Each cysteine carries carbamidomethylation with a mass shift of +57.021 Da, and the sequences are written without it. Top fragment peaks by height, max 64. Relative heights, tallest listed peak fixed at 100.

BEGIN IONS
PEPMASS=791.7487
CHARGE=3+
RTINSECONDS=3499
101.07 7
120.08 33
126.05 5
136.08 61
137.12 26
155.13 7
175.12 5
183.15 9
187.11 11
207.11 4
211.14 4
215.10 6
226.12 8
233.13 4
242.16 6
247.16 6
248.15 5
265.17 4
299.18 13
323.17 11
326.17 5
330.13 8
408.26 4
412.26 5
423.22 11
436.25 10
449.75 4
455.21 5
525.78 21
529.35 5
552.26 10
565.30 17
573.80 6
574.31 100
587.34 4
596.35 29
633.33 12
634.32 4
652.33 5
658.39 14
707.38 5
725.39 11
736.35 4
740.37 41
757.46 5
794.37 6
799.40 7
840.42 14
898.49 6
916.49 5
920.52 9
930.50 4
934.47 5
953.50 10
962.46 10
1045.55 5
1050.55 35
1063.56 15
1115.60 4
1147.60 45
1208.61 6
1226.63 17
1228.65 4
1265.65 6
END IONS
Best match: K(+8)QPPQIESFYPPLDEPSIGSK(+8)
Estimated probability: 99%
Mods: a heavy SILAC label on K1 and a heavy SILAC label on K21 | Elemental formula: C96[13C]12H165N21[15N]4O34 | Share of listed intensity explained: 75% | From protein: Nibrin (NBN, O60934) | Position in protein: 188-208 | Species: Homo sapiens | Order taken from the database: K1-Q2, P3-S8, P16-S17
Identified fragments: 101.07 -> Imm-Q, 120.08 -> Imm-F, 136.08 -> Imm-Y, 137.12 -> y1-H2O, 155.13 -> y1, 183.15 -> internal PL-CO, 211.14 -> internal PL, 226.12 -> internal QP, 242.16 -> y2, 247.16 -> b2-H2O, 248.15 -> b2-NH3, 265.17 -> b2, 299.18 -> y3, 323.17 -> internal QPP, 326.17 -> internal PLD, 412.26 -> y4, 423.22 -> internal PPLD, 436.25 -> internal PPQI, 449.75 -> b8-H2O 2+, 455.21 -> internal PLDE, 525.78 -> y10 2+, 552.26 -> internal PPLDE, 565.30 -> y11-H2O 2+, 574.31 -> y11 2+, 596.35 -> y6, 652.33 -> internal PPQIES, 707.38 -> y7-H2O, 725.39 -> y7, 840.42 -> y8, 898.49 -> b8-H2O, 916.49 -> b8, 953.50 -> y9, 1045.55 -> b9-H2O, 1050.55 -> y10, 1063.56 -> b9, 1147.60 -> y11, 1208.61 -> b10-H2O, 1226.63 -> b10

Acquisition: In terms of species, the sample is from Homo sapiens. The study seeks nuclear proteins that bind specifically to nucleosomes carrying H2A lysine 119 monoubiquitination. Immobilised unmodified H2A or H2AK119ub1 mononucleosomes were incubated with SILAC light or heavy 293T nuclear extracts, and the pull-downs were combined and analysed in forward and label-swapped reverse experiments, each in duplicate. SILAC-labelled 293T nuclear extract; pull-down with biotinylated H2A or H2AK119ub1 mononucleosomes on streptavidin beads; light and heavy eluates combined, in-gel digested; nano-LC-MS/MS on Easy nLC 1000 with Q Exactive. Experimental condition: strain: HEK293T; material: nuclear extract pull-down; extract: mononucleosome pull-down, in-gel digest; bait: H2AK119ub1 mononucleosome and unmodified H2A mononucleosome mixed. The proteins underwent trypsin digestion. Tandem mass spectra were obtained on Q Exactive by means of HCD fragmentation.